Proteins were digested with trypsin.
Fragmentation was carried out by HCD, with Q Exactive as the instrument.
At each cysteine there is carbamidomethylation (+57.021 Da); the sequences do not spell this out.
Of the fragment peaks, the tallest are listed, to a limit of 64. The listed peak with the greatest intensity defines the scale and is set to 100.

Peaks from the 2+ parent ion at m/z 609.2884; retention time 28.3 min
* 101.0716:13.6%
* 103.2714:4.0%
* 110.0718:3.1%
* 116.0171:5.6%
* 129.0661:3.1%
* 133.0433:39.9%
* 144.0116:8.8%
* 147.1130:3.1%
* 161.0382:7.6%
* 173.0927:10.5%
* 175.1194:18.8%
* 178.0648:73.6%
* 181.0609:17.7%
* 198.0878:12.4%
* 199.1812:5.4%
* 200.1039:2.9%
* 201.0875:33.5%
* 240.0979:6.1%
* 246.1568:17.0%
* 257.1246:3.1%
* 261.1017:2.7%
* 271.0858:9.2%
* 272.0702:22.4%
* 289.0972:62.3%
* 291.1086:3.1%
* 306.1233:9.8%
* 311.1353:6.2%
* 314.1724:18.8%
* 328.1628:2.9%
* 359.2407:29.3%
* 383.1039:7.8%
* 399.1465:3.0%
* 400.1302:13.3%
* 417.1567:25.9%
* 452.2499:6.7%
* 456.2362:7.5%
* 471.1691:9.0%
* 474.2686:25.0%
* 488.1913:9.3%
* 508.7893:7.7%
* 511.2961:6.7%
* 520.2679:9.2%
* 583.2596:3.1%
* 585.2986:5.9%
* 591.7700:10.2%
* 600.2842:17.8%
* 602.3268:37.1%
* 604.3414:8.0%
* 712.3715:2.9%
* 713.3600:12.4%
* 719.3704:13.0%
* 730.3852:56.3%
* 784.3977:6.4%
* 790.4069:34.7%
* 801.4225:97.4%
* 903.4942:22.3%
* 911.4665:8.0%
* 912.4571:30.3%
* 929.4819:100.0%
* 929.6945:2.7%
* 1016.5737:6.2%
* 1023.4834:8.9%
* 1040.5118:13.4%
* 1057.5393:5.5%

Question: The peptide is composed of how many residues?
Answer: Its length is 10 residues.

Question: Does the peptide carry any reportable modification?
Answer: No modifications to list.

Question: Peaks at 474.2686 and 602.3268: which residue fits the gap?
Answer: The gap amounts to 128.0582; the matching residue is glutamine (Q) at residue mass 128.0586.

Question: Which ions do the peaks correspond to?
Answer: 929.4819: y8, 801.4225: y7, 289.0972: b2, 730.3852: y6, 133.0433: a1, 602.3268: y5, 912.4571: y8-NH3, 359.2407: y3, 417.1567: b3, 474.2686: y4, 272.0702: b2-NH3, 175.1194: y1, 600.2842: p-H2O²⁺, 246.1568: y2, 101.0716: immonium Q, 1040.5118: y9-NH3, 400.1302: b3-NH3, 713.3600: y6-NH3, 488.1913: b4, 271.0858: b2-H2O, 520.2679: y9-H2O²⁺, 471.1691: b4-NH3, 911.4665: y8-H2O, 456.2362: y8-H2O²⁺, 784.3977: y7-NH3, 585.2986: y5-NH3, 1057.5393: y9, 257.1246: internal QQ, 399.1465: b3-H2O, 200.1039: internal QA, 328.1628: internal QQA, 712.3715: y6-H2O, 261.1017: a2

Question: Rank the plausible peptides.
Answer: CQQAQQDLAR (prob. 0.99)

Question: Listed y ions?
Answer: y1, y2, y3, y4, y5, y6, y7, y8 and y9.